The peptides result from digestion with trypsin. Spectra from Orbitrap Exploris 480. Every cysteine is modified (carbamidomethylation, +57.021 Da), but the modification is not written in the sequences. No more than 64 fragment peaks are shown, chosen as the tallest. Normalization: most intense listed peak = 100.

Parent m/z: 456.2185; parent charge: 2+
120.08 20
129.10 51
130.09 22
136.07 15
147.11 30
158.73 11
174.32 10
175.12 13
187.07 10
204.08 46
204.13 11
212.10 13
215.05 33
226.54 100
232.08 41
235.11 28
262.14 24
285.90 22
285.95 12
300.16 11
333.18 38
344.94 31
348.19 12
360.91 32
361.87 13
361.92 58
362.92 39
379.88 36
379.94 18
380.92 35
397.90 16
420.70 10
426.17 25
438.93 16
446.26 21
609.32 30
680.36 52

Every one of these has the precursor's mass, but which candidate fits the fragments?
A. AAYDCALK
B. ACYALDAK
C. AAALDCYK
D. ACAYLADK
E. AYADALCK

Candidate D. Ion types: b and y; matched: 2 for A, 6 for B, 2 for C, 8 for D and 3 for E.

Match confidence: confident
Identified fragments:
mz,ion
680.36,y6
129.10,y1-H2O
204.08,a2
232.08,b2
333.18,y3
147.11,y1
609.32,y5
262.14,y2
130.09,y1-NH3
446.26,y4
136.07,Imm-Y
348.19,int. AYL
300.16,int. LAD
420.70,y7^2